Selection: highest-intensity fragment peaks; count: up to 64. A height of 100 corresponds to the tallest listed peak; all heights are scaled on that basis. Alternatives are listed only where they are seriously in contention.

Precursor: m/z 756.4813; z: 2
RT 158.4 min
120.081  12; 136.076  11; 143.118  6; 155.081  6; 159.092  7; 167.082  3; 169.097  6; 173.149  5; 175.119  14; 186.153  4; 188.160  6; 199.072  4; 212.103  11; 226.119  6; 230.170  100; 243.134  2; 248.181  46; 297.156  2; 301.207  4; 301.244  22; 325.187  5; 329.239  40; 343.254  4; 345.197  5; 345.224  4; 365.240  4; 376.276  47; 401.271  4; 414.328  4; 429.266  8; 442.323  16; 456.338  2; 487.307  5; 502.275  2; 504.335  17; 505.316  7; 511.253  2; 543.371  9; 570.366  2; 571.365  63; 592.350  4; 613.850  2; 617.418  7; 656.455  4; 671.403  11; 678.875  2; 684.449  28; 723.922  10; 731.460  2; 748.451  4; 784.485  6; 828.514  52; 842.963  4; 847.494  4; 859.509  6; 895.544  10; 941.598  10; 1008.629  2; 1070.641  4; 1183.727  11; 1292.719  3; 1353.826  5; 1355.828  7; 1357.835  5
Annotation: 212.103: int(PN); 230.170: whole tag; 243.134: int(IE); 301.244: a1; 325.187: int(LPN); 329.239: b1; 376.276: y1; 414.328: a2; 442.323: b2; 487.307: y2-NH3; 504.335: y2; 543.371: a3; 571.365: b3; 617.418: y3; 656.455: a4; 684.449: b4; 731.460: y4; 828.514: y5; 895.544: b6; 941.598: y6; 1008.629: b7; 1070.641: y7; 1183.727: y8
Matches:
* [+229.1629]-VIELPNIQK[+229.1629] 0.99
Mods: a TMT 6/10/11-plex tag on the N-terminus and a TMT 6/10/11-plex tag on K9
Theoretical neutral mass: 1510.9489 Da
Precursor mass error: -0.5 ppm
Cleavages seen: 8 of 8
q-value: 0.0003
Species: Homo sapiens
Order not fixed by the main ion series: none

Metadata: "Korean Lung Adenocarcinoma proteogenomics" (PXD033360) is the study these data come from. Source organism: Homo sapiens. Recorded for this sample: material: lung tissue; clinical group: never-smoker lung adenocarcinoma without EGFR or ALK alteration; extract: tryptic peptides, high-pH reversed-phase fraction, global proteome; fraction: 18. The digesting enzyme was trypsin. Fragment spectra were generated by HCD and measured on Q Exactive.